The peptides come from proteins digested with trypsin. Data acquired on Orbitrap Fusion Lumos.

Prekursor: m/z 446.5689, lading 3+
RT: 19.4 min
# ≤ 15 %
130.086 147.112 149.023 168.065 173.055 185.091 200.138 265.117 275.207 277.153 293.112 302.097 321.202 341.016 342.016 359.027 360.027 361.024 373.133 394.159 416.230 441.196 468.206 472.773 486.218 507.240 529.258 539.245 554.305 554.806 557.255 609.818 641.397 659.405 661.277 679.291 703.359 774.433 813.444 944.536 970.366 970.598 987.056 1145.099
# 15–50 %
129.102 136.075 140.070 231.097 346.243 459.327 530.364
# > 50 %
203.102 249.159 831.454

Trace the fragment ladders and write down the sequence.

Precursor m/z 446.5689 at 3+ works out to 1336.685 Da neutral mass.

y series, read from the C-terminus, beginning at water plus a proton (19.018):
y1 147.112: +128.094 = K
y2 275.207: +128.095 = K
y3 346.243: +71.036 = A
y4 459.327: +113.084 = L/I
y5 530.364: +71.037 = A
y6 659.405: +129.041 = E
y7 774.433: +115.028 = D
y8 831.454: +57.021 = G
y9 944.536: +113.082 = L/I
From the final y ion to the full peptide (MH+): 393.16 = a gap, not read here

b ladder, starting at 1.007 for a proton, read from the N-terminus:
b2 231.097: +230.090 = tentatively E + T, or M + V, order unknown
b3 394.159: +163.062 = Y
b4 507.240: +113.081 = L/I
b6 679.291: +172.051 = tentatively D + G, order unknown

Combined: [230.090]YLGDEALAKK. These steps give only the mass of each gap. L is written for L/I.

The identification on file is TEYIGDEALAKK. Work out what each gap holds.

230.090 = TE (calculated 230.090)
The whole peptide comes to 1336.687 Da, against 1336.685 measured.

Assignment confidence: almost certain, 99%
Annotation:
  831.45 y8
  203.10 a2
  249.16 int(YI-CO)
  136.08 Y immonium
  231.10 b2
  530.36 y5
  346.24 y3
  129.10 y1-H2O
  459.33 y4
  944.54 y9
  659.41 y6
  472.77 y9++
  275.21 y2
  394.16 b3
  416.23 y8++
  373.13 int(GDEA)
  277.15 int(YI)
  265.12 int(EY-CO)
  200.14 int(AK)
  774.43 y7
  554.81 y10++ isotope
  813.44 y8-H2O
  554.31 y10++
  147.11 y1
  321.20 y6-H2O++
  302.10 int(GDE)
  293.11 int(EY)
  641.40 y6-H2O
  130.09 y1-NH3
  173.06 int(GD)
  661.28 b6-H2O
  609.82 y11-H2O++
  679.29 b6
  507.24 b4